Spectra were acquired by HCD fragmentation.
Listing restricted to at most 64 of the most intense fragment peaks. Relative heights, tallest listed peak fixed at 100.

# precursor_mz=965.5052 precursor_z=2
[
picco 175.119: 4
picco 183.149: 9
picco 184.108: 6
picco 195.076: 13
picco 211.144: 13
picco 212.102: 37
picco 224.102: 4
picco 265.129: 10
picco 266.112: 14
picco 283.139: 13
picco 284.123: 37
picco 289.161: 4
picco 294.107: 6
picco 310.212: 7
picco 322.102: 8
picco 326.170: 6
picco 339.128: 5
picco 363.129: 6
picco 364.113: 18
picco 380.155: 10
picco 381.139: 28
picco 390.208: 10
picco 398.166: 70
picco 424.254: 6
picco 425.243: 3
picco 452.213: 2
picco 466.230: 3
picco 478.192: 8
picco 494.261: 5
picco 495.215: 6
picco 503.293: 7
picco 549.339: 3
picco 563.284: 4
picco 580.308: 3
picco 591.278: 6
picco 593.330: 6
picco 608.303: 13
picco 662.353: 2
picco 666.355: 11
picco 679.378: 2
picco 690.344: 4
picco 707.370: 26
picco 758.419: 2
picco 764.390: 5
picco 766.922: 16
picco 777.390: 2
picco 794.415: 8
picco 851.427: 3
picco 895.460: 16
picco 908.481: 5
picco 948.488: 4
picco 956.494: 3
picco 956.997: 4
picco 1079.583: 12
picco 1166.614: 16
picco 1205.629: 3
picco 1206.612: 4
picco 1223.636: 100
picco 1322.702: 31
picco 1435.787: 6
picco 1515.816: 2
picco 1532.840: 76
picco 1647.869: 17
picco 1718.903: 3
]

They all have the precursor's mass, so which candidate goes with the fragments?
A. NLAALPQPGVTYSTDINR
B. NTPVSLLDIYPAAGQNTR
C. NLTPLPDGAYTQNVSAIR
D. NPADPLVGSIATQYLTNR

D, peptide NPADPLVGSIATQYLTNR. b and y ions matched in the spectrum: 4 for A, 3 for B, 2 for C and 25 for D.

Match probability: 99%
Fragment assignments: 175.119 [y1], 183.149 [PL-CO internal], 184.108 [a2], 195.076 [b2-NH3], 211.144 [PL internal], 212.102 [b2], 265.129 [b3-H2O], 266.112 [b3-NH3], 283.139 [b3], 284.123 [PAD internal], 289.161 [y2], 310.212 [PLV internal], 326.170 [DPL internal], 380.155 [b4-H2O], 381.139 [b4-NH3], 390.208 [y3], 398.166 [b4], 478.192 [b5-NH3], 494.261 [PADPL internal], 495.215 [b5], 503.293 [y4], 580.308 [a6], 591.278 [b6-NH3], 593.330 [PADPLV internal], 608.303 [b6], 666.355 [y5], 679.378 [a7], 690.344 [b7-NH3], 707.370 [b7], 764.390 [b8], 766.922 [y14^2], 777.390 [y6-NH3], 794.415 [y6], 851.427 [b9], 895.460 [y7], 908.481 [y17^2], 948.488 [y8-H2O], 956.494 [parent-H2O^2], 956.997 [parent-NH3^2], 1079.583 [y9], 1166.614 [y10], 1205.629 [y11-H2O], 1206.612 [y11-NH3], 1223.636 [y11], 1322.702 [y12], 1435.787 [y13], 1515.816 [y14-NH3], 1532.840 [y14], 1647.869 [y15], 1718.903 [y16]